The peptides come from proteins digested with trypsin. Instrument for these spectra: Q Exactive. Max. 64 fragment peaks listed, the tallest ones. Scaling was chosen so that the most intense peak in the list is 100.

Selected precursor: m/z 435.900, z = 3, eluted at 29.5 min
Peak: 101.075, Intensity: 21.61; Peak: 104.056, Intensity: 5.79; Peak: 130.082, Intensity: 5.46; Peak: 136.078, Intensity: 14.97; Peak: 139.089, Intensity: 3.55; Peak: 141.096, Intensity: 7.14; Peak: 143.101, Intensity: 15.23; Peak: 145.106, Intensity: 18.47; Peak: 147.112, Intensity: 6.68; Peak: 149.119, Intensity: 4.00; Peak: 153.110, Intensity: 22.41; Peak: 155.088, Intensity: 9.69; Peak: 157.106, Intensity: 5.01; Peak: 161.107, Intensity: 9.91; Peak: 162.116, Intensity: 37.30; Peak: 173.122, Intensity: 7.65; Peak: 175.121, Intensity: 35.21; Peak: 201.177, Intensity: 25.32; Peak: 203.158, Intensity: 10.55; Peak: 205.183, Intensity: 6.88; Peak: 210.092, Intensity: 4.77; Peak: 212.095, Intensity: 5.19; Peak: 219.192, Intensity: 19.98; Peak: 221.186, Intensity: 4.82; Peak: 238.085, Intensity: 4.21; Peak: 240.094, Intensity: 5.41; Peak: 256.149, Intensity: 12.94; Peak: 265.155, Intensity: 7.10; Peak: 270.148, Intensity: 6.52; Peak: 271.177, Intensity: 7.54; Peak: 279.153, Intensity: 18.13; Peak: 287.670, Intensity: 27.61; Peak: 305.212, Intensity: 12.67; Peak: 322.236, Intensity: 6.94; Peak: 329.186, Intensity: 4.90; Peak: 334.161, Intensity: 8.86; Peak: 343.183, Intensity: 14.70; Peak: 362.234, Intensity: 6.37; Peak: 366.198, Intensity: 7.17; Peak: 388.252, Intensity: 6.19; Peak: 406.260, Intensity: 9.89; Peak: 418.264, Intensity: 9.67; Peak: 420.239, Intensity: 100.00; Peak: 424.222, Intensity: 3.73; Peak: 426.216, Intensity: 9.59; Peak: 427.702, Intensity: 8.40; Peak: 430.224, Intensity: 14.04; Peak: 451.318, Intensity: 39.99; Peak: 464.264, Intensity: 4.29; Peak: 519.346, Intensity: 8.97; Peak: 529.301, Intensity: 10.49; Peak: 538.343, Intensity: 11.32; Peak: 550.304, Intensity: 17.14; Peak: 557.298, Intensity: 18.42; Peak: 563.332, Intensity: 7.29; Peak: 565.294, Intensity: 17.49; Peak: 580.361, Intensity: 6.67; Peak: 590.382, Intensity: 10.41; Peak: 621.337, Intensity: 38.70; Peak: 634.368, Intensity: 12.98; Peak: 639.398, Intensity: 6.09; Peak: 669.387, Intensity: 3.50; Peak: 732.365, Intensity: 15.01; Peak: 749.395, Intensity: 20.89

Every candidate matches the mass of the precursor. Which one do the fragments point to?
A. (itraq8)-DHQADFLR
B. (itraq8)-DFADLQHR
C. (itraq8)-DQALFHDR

Option A. The number of matched b and y ions is 8 for A, 2 for B and 2 for C.

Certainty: 0.99
Fragment matches:
175.121 → y(1)+
550.304 → y(4)+
621.337 → y(5)+
749.395 → y(6)+
420.239 → b(1)+
557.298 → b(2)+
279.153 → b(2)++
343.183 → b(3)++
271.177 → y(2)-NH3+
732.365 → y(6)-NH3+
366.198 → y(6)-H2O++
270.148 → b(2)-H2O++
427.702 → b(5)-NH3++
529.301 → a(2)+
430.224 → precursor-NH3+++
305.212 → cleaved tag